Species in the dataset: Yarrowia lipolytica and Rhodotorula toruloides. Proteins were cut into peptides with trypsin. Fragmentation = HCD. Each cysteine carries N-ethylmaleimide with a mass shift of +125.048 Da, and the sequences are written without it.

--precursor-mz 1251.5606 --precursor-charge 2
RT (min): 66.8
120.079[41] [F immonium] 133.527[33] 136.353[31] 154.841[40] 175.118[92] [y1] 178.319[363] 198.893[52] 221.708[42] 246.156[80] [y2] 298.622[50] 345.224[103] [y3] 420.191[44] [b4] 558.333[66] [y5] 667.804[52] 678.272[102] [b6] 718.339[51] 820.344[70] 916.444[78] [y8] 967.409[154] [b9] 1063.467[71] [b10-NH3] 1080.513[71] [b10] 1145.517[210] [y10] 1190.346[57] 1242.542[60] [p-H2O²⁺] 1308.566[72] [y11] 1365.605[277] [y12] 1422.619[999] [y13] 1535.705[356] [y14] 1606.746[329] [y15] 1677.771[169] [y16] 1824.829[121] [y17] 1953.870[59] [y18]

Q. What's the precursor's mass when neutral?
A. Taking the proton mass 1.00728 off the m/z and then multiplying by 2 gives 2501.107 Da.

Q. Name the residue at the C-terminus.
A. Residue: arginine (R).

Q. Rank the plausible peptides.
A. FSNAEEFAALGGYNDNEDNVVAR (confidence 0.99)

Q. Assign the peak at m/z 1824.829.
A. m/z: 1824.829 | Ion: y17 | Description: the last 17 residues (FAALGGYNDNEDNVVAR), charge 1+

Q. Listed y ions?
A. y1, y2, y3, y5, y8, y10, y11, y12, y13, y14, y15, y16, y17 and y18.

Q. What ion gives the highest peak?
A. The peak at m/z 1422.619 is the ion y13, which here means the last 13 residues (GGYNDNEDNVVAR), charge 1+.